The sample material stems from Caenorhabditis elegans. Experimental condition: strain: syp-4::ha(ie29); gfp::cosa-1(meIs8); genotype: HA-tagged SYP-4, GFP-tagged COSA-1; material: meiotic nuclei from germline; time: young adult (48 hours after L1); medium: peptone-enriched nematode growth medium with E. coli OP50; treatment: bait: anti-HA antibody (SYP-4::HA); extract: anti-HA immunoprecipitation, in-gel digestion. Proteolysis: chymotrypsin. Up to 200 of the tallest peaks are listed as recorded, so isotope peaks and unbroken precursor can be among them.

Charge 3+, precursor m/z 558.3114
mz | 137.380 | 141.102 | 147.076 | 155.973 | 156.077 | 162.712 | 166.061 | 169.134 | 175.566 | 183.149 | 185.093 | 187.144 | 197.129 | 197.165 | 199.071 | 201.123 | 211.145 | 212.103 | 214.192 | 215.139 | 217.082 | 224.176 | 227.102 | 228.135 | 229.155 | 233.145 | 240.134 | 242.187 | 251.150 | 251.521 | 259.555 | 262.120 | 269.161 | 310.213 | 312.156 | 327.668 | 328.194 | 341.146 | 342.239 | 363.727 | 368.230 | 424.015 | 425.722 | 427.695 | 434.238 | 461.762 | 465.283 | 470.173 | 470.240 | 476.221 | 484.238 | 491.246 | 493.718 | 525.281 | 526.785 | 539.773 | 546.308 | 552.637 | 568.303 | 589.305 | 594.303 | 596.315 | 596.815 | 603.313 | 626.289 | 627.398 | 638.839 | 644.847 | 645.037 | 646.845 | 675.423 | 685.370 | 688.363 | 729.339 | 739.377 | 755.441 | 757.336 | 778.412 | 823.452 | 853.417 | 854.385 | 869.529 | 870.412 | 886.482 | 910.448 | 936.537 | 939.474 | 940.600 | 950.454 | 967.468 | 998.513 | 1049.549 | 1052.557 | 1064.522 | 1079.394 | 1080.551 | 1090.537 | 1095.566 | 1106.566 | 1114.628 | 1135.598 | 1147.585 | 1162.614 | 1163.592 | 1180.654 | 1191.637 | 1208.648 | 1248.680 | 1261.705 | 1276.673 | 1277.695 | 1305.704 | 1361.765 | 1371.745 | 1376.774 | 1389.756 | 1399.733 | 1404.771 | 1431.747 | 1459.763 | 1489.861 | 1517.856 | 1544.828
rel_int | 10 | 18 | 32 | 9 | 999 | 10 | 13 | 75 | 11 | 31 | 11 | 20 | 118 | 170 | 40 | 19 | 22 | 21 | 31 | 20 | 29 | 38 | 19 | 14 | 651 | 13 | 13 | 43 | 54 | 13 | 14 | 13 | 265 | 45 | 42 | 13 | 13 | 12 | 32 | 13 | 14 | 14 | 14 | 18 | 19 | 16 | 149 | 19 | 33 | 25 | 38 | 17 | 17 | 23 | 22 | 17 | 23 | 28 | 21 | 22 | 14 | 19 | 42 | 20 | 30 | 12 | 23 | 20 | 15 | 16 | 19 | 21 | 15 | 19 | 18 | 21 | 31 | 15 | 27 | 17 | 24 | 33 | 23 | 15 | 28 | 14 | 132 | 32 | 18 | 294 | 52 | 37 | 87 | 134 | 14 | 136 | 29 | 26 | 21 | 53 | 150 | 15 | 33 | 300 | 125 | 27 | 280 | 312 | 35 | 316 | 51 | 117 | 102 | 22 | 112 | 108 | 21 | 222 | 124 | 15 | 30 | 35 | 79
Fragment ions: b3-18^2+ = 141.10 | y1 = 156.08 | int. GGP = 212.10 | a2 = 214.19 | b2-18 = 224.18 | int. IGG = 228.14 | y4^2+ = 233.15 | b2 = 242.19 | y2-18 = 251.15 | y2 = 269.16 | int. IPV = 310.21 | int. GGPE = 341.15 | y3 = 368.23 | b8-17^2+ = 425.72 | b8^2+ = 434.24 | y4 = 465.28 | b9-17^2+ = 491.25 | b10-17^2+ = 539.77 | y9^2+ = 546.31 | precursor-17^3+ = 552.64 | b11-17^2+ = 596.32 | b12-17^2+ = 644.85 | y6 = 675.42 | b9 = 998.51 | b10 = 1095.57 | a11 = 1180.65 | b11 = 1208.65 | b12 = 1305.70 | a13 = 1376.77 | b13 = 1404.77 | y13 = 1431.75 | a14 = 1489.86 | b14 = 1517.86 | y14 = 1544.83
Interpretation: KIGGPEERMPIPVIH (confidence 99%)
PTMs: none; Explained intensity: 40%; Bonds covered: 10 of 14; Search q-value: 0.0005; Protein match: Probable fumarate hydratase, mitochondrial (fum-1, O17214); Protein's organism: Caenorhabditis elegans; Measured neutral mass: 1671.912 Da